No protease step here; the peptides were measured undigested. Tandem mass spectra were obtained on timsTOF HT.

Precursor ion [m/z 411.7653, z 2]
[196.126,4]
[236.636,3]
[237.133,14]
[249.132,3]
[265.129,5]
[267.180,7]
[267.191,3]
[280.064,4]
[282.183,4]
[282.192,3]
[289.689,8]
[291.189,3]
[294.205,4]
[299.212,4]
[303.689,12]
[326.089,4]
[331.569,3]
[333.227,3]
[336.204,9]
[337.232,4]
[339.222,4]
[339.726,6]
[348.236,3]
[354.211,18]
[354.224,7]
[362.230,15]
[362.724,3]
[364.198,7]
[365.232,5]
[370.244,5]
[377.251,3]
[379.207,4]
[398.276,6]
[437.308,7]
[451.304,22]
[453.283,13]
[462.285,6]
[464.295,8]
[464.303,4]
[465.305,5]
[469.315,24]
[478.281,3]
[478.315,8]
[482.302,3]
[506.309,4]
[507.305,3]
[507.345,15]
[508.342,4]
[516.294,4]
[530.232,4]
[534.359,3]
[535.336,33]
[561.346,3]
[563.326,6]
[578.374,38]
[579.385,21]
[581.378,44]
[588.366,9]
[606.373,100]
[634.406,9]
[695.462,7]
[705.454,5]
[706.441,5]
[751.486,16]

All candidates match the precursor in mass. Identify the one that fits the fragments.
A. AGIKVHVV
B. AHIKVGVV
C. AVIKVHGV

A: AGIKVHVV.

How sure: 0.99
Peaks accounted for:
internal VH: 237.133
y5 2+: 291.189
b6 2+: 303.689
y3-H2O: 336.204
y6-NH3 2+: 339.222
y3: 354.211
internal KVH: 365.232
b4: 370.244
internal GIKV: 398.276
b5-H2O: 451.304
y4: 453.283
internal KVHV: 464.295
b5: 469.315
internal IKVH: 478.315
a6: 578.374
y5: 581.378
b6-H2O: 588.366
b6: 606.373
b7: 705.454
y7: 751.486